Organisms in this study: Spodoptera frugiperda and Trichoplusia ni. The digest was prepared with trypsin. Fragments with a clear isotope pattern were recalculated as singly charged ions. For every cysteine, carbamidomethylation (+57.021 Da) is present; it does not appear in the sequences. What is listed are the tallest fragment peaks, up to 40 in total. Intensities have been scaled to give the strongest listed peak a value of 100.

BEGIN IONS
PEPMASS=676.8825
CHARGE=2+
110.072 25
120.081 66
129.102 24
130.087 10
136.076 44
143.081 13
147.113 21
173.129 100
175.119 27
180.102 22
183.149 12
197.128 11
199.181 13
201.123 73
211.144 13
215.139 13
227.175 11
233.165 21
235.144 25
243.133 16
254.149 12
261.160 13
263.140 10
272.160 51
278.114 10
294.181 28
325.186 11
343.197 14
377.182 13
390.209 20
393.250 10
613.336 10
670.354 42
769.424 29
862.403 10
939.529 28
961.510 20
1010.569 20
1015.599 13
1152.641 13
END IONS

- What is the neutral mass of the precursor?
  Multiplying (m/z − 1.00728) by 2 gives a neutral mass of 1351.750 Da.

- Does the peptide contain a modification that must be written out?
  None.

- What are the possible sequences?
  {"SIAAAGLVGGYVFK": 0.99}

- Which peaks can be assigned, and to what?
  147.113: y1
294.181: y2
393.250: y3
613.336: y5
670.354: y6
769.424: y7
939.529: y9
1010.569: y10
1152.641: y12
201.123: b2
272.160: b3
343.197: b4
129.102: y1-H2O
130.087: y1-NH3
254.149: b3-H2O
325.186: b4-H2O
173.129: a2
143.081: int AA
235.144: int YV-CO
263.140: int YV
278.114: int GGY
377.182: int VGGY
120.081: imm(F)
136.076: imm(Y)

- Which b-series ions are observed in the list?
  b2, b3 and b4.